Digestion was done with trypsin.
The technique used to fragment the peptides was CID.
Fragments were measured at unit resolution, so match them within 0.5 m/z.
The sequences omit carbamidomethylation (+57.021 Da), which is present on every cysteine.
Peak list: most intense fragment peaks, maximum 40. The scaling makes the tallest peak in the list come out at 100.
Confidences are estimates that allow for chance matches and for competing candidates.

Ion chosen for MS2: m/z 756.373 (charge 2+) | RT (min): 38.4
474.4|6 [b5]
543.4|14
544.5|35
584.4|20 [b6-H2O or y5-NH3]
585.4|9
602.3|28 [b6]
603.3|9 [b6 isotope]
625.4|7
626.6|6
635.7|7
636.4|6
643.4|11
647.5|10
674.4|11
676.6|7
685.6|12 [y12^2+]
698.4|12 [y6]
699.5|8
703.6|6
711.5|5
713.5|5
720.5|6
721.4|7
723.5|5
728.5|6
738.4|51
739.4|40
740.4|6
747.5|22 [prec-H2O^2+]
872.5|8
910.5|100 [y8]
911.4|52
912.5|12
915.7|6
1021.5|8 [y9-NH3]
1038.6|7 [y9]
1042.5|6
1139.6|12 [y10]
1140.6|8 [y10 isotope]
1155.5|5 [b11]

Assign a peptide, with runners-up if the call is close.
AAVMTQPDPEDPLK
Probability correct: 0.99

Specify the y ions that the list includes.
y6, y8, y9, y10 and y12.

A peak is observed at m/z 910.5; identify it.
The peak at m/z 910.5 is y8: the last 8 residues (PDPEDPLK), charge 1+.